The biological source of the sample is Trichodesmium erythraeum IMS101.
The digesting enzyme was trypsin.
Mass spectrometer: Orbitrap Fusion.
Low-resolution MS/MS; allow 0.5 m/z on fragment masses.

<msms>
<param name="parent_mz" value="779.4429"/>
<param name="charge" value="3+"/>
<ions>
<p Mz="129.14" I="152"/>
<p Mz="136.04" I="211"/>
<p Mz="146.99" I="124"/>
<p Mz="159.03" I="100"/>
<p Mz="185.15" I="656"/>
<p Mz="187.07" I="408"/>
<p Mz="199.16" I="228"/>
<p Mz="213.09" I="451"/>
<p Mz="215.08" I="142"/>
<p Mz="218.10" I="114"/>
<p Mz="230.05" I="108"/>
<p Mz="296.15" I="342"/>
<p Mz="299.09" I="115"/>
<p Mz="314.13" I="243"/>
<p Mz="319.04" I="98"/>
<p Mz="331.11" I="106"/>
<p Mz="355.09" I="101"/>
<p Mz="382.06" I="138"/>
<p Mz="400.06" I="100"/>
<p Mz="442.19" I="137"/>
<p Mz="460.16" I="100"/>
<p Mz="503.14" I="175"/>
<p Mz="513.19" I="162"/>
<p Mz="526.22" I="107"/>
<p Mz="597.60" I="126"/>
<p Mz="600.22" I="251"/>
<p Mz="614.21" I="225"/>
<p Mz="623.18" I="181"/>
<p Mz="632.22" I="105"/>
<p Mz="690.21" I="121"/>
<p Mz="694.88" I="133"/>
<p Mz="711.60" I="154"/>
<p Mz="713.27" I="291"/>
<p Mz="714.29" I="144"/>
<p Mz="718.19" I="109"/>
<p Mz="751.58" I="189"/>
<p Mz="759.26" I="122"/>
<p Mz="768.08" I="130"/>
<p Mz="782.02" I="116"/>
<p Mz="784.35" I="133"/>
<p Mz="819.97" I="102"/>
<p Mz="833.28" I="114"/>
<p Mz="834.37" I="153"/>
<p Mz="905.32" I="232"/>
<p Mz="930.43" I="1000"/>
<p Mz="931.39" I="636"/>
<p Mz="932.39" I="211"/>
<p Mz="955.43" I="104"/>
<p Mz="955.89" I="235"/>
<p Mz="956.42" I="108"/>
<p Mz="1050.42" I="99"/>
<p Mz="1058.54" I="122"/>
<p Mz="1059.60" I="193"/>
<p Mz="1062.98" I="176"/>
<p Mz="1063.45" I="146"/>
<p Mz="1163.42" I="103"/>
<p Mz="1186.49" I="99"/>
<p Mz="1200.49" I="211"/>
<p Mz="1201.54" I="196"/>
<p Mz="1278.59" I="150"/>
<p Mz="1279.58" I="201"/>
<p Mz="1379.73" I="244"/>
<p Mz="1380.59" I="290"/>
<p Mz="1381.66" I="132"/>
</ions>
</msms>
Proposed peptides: {"LVTITGASTITGYKPPIYEIAK": 0.99}
Bond coverage: 11 of 21
Protein match: Aminotransferase, class V (Tery_0201, Q119Y4)
Residues: 176-197
Species: Trichodesmium erythraeum
Precursor neutral mass: 2335.307 Da
Fragment ions:
136.04  immonium Y
146.99  y1
185.15  a2
213.09  b2
218.10  y2
296.15  b3-H2O
314.13  b3
331.11  y3
442.19  y4-H2O
460.16  y4
623.18  y5
690.21  y12(2+)
694.88  b14-H2O(2+)
833.28  y7
930.43  y8
931.39  y8 M+1
955.43  y18(2+)
1058.54  y9 or b11
1062.98  y20(2+)
1278.59  b13 or y11
1379.73  y12